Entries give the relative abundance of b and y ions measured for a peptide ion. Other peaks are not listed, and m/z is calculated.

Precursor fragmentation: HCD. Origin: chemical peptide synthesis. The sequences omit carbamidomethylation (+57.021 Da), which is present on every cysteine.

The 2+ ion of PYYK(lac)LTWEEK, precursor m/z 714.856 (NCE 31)
147.113 | 100% (y1)
261.123 | 87% (b2)
276.155 | 40% (y2)
424.187 | 17% (b3)
503.266 | 7% (y7^2)
577.282 | 11% (b8^2)
584.798 | 2% (y8^2)
591.277 | 24% (y4)
624.303 | 29% (b4)
666.330 | 36% (y9^2)
692.325 | 22% (y5)
737.387 | 34% (b5)
805.409 | 34% (y6)
838.435 | 4% (b6)
1005.525 | 39% (y7)
1168.589 | 41% (y8)
1282.599 | 1% (b9)
1331.652 | 13% (y9)

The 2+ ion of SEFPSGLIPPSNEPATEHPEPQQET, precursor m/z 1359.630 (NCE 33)
217.082 | 15% (b2)
364.150 | 19% (b3)
602.278 | 49% (y5)
605.257 | 12% (b6)
718.341 | 73% (b7)
828.373 | 42% (y7)
831.425 | 42% (b8)
944.421 | 96% (y17^2)
965.432 | 27% (y8)
1195.523 | 16% (y10)
1363.612 | 48% (y12)
1693.730 | 13% (y15)
1790.783 | 18% (y16)
1887.836 | 100% (y17)

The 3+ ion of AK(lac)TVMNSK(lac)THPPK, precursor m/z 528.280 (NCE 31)
147.113 | 27% (y1)
171.113 | 11% (y3^2)
187.108 | 5% (b3^2)
239.642 | 5% (y4^2)
244.166 | 29% (y2)
272.160 | 82% (b2)
290.166 | 6% (y5^2)
302.162 | 11% (b5^2)
341.218 | 100% (y3)
373.208 | 23% (b3)
433.740 | 18% (y7^2)
472.277 | 14% (b4)
478.277 | 10% (y4)
490.762 | 5% (y8^2)
556.282 | 46% (y9^2)
579.325 | 17% (y5)
605.816 | 14% (y10^2)
656.340 | 48% (y11^2)
717.360 | 3% (b6)
756.398 | 5% (y12^2)
779.441 | 14% (y6)
804.392 | 2% (b7)
866.473 | 16% (y7)
980.516 | 22% (y8)
1105.556 | 5% (b9)
1111.556 | 37% (y9)
1210.625 | 1% (y10)

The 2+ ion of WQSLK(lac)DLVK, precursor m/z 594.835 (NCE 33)
147.113 | 17% (y1)
246.181 | 9% (y2)
315.145 | 15% (b2)
337.708 | 1% (y5^2)
359.265 | 13% (y3)
402.177 | 3% (b3)
474.292 | 17% (y4)
515.261 | 1% (b4)
674.408 | 17% (y5)
787.492 | 16% (y6)
830.404 | 1% (b6)
874.524 | 100% (y7)
1002.583 | 17% (y8)
1042.557 | 1% (b8)

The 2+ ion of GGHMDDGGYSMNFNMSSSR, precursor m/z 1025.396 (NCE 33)
175.119 | 11% (y1)
252.109 | 100% (b3)
262.151 | 4% (y2)
349.183 | 7% (y3)
383.150 | 13% (b4)
436.215 | 16% (y4)
498.177 | 15% (b5)
567.255 | 13% (y5)
613.203 | 17% (b6)
670.225 | 6% (b7)
681.298 | 14% (y6)
727.246 | 11% (b8)
828.367 | 11% (y7)
890.310 | 8% (b9)
942.410 | 18% (y8)
968.375 | 12% (y17^2)
977.342 | 4% (b10)
1073.450 | 14% (y9)
1108.382 | 3% (b11)
1160.482 | 37% (y10)
1222.425 | 2% (b12)
1323.546 | 22% (y11)
1380.567 | 14% (y12)
1437.589 | 50% (y13)
1552.615 | 23% (y14)
1667.642 | 35% (y15)
1798.683 | 22% (y16)

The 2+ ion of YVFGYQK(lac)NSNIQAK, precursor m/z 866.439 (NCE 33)
147.113 | 35% (y1)
218.150 | 47% (y2)
263.139 | 100% (b2)
346.208 | 45% (y3)
410.207 | 6% (b3)
459.293 | 27% (y4)
467.229 | 18% (b4)
551.796 | 4% (y9^2)
573.336 | 19% (y5)
633.328 | 5% (y10^2)
660.367 | 47% (y6)
735.373 | 4% (y12^2)
774.410 | 94% (y7)
974.527 | 92% (y8)
1102.585 | 50% (y9)
1159.542 | 8% (b9)
1265.648 | 24% (y10)
1322.670 | 66% (y11)
1469.738 | 40% (y12)

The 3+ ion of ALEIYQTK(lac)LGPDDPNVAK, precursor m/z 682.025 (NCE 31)
147.113 | 58% (y1)
185.128 | 100% (b2)
216.134 | 2% (y4^2)
218.150 | 40% (y2)
314.171 | 71% (b3)
317.218 | 6% (y3)
427.255 | 33% (b4)
428.214 | 61% (y8^2)
431.261 | 9% (y4)
456.725 | 8% (y9^2)
510.274 | 8% (b8^2)
528.314 | 79% (y5)
613.325 | 11% (y11^2)
643.341 | 33% (y6)
701.367 | 4% (b12^2)
718.377 | 12% (b6)
758.368 | 31% (y7)
819.425 | 8% (b7)
855.421 | 35% (y8)
912.442 | 84% (y9)
1019.541 | 8% (b8)
1025.526 | 26% (y10)
1225.642 | 6% (y11)
1326.690 | 3% (y12)
1454.749 | 6% (y13)

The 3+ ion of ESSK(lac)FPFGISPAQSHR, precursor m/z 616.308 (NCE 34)
175.119 | 37% (y1)
217.082 | 3% (b2)
299.656 | 2% (y5^2)
312.178 | 3% (y2)
348.183 | 37% (y6^2)
391.699 | 18% (y7^2)
399.210 | 13% (y3)
448.213 | 3% (b7^2)
476.752 | 5% (y9^2)
504.230 | 4% (b4)
527.268 | 20% (y4)
550.286 | 8% (y10^2)
598.306 | 20% (y5)
598.812 | 27% (y11^2)
651.298 | 10% (b5)
672.346 | 13% (y12^2)
695.358 | 100% (y6)
748.351 | 4% (b6)
782.390 | 79% (y7)
895.474 | 8% (y8)
952.496 | 48% (y9)
1099.564 | 21% (y10)
1196.617 | 13% (y11)

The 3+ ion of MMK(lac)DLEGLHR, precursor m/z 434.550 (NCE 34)
156.593 | 5% (y2^2)
175.119 | 100% (y1)
241.645 | 6% (y4^2)
312.178 | 24% (y2)
362.709 | 5% (y6^2)
425.262 | 9% (y3)
463.204 | 5% (b3)
482.283 | 61% (y4)
520.280 | 11% (y8^2)
578.231 | 14% (b4)
611.326 | 31% (y5)
724.410 | 20% (y6)
839.437 | 34% (y7)
1039.553 | 6% (y8)

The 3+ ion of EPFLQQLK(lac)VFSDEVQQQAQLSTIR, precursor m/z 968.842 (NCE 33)
175.119 | 41% (y1)
227.103 | 3% (b2)
288.203 | 18% (y2)
359.216 | 1% (y6^2)
374.171 | 3% (b3)
389.251 | 40% (y3)
476.283 | 85% (y4)
487.255 | 3% (b4)
528.790 | 17% (b8^2)
578.324 | 21% (b9^2)
586.823 | 1% (y10^2)
589.367 | 58% (y5)
615.314 | 12% (b5)
651.858 | 2% (b10^2)
695.374 | 2% (b11^2)
717.425 | 59% (y6)
743.372 | 15% (b6)
788.462 | 100% (y7)
817.409 | 2% (b13^2)
856.456 | 31% (b7)
916.521 | 82% (y8)
1044.580 | 98% (y9)
1056.572 | 52% (b8)
1155.641 | 81% (b9)
1172.638 | 93% (y10)
1271.707 | 20% (y11)
1302.709 | 14% (b10)
1389.741 | 3% (b11)
1400.749 | 6% (y12)
1504.768 | 2% (b12)
1515.776 | 7% (y13)
1602.808 | 10% (y14)
1633.811 | 5% (b13)
1732.879 | 5% (b14)
1749.877 | 6% (y15)

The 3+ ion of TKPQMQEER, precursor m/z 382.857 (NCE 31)
152.584 | 1% (y2^2)
164.105 | 1% (b3^2)
175.119 | 27% (y1)
228.134 | 1% (b4^2)
230.150 | 12% (b2)
304.162 | 21% (y2)
346.655 | 1% (y5^2)
433.204 | 22% (y3)
455.261 | 5% (b4)
459.211 | 14% (y7^2)
523.258 | 100% (y8^2)
561.263 | 19% (y4)
586.302 | 1% (b5)
692.303 | 13% (y5)
820.362 | 7% (y6)
917.415 | 1% (y7)

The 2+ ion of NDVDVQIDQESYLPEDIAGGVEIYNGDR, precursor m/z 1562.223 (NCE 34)
175.119 | 29% (y1)
230.077 | 34% (b2)
329.146 | 20% (b3)
444.173 | 53% (b4)
461.210 | 16% (y4)
543.241 | 18% (b5)
624.274 | 28% (y5)
737.358 | 30% (y6)
866.400 | 25% (y7)
965.469 | 12% (y8)
1022.490 | 14% (y9)
1079.512 | 43% (y10)
1150.549 | 23% (y11)
1263.633 | 24% (y12)
1378.660 | 16% (y13)
1604.755 | 100% (y15)
1717.839 | 15% (y16)

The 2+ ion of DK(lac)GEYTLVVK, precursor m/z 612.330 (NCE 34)
147.113 | 25% (y1)
246.181 | 23% (y2)
316.150 | 31% (b2)
345.250 | 19% (y3)
373.172 | 17% (b3)
458.334 | 9% (y4)
502.214 | 3% (b4)
554.816 | 3% (y9^2)
559.381 | 10% (y5)
722.445 | 19% (y6)
851.487 | 10% (y7)
879.409 | 2% (b7)
908.509 | 100% (y8)
978.478 | 2% (b8)

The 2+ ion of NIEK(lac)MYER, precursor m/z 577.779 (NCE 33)
175.119 | 19% (y1)
228.134 | 15% (b2)
304.162 | 6% (y2)
357.177 | 5% (b3)
399.694 | 1% (y5^2)
467.225 | 17% (y3)
520.758 | 1% (y7^2)
557.293 | 1% (b4)
598.265 | 28% (y4)
798.381 | 36% (y5)
851.397 | 1% (b6)
927.424 | 100% (y6)
1040.508 | 3% (y7)